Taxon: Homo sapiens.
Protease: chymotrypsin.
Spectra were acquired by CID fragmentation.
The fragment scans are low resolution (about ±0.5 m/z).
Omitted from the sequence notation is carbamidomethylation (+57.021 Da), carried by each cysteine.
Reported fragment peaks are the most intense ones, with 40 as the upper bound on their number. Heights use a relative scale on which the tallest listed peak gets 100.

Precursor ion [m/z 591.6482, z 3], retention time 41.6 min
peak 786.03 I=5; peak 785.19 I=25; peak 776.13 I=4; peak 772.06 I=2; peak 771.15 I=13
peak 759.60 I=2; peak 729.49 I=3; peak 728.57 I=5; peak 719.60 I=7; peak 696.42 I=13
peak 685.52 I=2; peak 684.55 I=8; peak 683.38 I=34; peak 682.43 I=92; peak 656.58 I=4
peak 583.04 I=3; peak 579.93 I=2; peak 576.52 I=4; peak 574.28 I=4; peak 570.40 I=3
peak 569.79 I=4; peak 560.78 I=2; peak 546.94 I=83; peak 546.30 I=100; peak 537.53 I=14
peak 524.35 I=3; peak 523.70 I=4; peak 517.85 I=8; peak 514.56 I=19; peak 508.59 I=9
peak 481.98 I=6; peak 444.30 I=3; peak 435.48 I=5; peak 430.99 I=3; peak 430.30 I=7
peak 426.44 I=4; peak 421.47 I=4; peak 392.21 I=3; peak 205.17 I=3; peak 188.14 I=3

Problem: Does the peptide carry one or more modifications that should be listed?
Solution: No, none to report.

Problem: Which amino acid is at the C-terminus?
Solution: W, tryptophan.

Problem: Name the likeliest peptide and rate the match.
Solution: VRLTPDERSKEGSIW 0.99

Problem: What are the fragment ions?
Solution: [(205.17, "y1"), (444.30, "y4-H2O"), (481.98, "y8++"), (537.53, "y9-H2O++"), (546.30, "y9++"), (656.58, "b11++"), (682.43, "b6"), (683.38, "b6 13C"), (728.57, "b13++"), (759.60, "y13++"), (785.19, "b14++")]

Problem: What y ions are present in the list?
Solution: y1, y8, y9 and y13.

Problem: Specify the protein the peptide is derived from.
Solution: Vesicular integral-membrane protein VIP36 (LMAN2, Q12907), residues 88 to 102.